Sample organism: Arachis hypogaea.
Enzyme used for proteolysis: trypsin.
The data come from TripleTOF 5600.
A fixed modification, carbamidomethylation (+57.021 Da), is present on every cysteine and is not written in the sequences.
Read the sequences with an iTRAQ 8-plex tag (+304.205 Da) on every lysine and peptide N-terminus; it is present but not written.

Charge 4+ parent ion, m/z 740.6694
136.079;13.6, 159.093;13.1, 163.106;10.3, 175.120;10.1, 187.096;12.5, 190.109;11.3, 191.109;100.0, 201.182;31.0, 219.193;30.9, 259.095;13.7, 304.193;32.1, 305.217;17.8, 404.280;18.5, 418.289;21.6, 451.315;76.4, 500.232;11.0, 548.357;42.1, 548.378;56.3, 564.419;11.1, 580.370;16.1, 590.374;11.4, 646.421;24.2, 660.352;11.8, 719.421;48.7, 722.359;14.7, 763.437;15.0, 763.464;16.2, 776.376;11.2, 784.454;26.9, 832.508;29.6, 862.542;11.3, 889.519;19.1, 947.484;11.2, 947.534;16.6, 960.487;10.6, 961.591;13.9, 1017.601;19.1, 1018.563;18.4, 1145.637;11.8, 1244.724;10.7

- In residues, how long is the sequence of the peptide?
  A total of 22 residues.

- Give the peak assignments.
  451.315,y1 +K
548.378,y2 +P
763.464,y4 +TN
862.542,y5 +V
418.289,b1 +L
590.374,b3 +TA
719.421,b4 +E
832.508,b5 +I
889.519,b6 +G
1017.601,b7 +Q
1145.637,b8 +Q
1244.724,b9 +V

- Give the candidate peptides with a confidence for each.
  LTAEIGQQVQIVGDDLLVTNPK
Confidence: firm, 99%

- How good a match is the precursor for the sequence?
  Expected m/z 740.6786; deviation -12.4 ppm.

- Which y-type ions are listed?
  y1, y2, y4 and y5.

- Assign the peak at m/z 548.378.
  The m/z 548.378 peak is y2, meaning the last 2 residues (PK), charge 1+.